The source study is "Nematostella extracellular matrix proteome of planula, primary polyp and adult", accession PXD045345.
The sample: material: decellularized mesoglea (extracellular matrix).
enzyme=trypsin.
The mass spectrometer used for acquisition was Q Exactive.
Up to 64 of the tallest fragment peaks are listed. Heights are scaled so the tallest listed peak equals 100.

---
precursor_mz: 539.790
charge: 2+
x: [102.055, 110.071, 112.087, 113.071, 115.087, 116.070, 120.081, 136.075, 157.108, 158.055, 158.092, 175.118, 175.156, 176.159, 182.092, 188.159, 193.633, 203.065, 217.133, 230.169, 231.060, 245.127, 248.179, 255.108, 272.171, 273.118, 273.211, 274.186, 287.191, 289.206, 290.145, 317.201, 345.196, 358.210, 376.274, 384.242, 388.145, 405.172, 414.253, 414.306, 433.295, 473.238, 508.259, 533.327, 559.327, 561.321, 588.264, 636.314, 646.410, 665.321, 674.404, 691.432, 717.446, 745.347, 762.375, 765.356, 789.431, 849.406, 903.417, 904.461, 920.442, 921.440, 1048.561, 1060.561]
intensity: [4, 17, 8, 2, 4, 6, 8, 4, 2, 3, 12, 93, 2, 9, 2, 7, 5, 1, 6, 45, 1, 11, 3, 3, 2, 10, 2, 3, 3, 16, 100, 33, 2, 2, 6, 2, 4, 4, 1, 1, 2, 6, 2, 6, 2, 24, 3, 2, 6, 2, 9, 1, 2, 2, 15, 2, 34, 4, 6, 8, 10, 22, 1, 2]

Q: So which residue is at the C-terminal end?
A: Arginine, written R.

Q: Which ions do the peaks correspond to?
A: 175.118 y1 +R, 290.145 y2 +D, 405.172 y3 +D, 665.321 y5 +FI, 762.375 y6 +P, 317.201 b1 +(tmt)-S, 414.253 b2 +P, 561.321 b3 +F, 674.404 b4 +I, 789.431 b5 +D, 904.461 b6 +D, 157.108 y1-H2O, 158.092 y1-NH3, 273.118 y2-NH3, 388.145 y3-NH3, 745.347 y6-NH3, 289.206 a1, 533.327 a3, 646.410 a4, 203.065 int(DD-CO), 217.133 int(PF-CO), 231.060 int(DD), 245.127 int(PF), 358.210 int(PFI), 473.238 int(PFID), 588.264 int(PFIDD), 112.087 imm R-NH3, 120.081 imm F, 230.169 cleaved tag

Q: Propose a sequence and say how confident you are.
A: (tmt)-SPFIDDR [99%]

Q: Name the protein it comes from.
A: Purine nucleoside phosphorylase (NEMVEDRAFT_v1g120633, A7SJJ1), residues 6 to 12.

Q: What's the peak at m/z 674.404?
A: The ion b4 gives the peak at m/z 674.404; it corresponds to the first 4 residues (SPFI), charge 1+.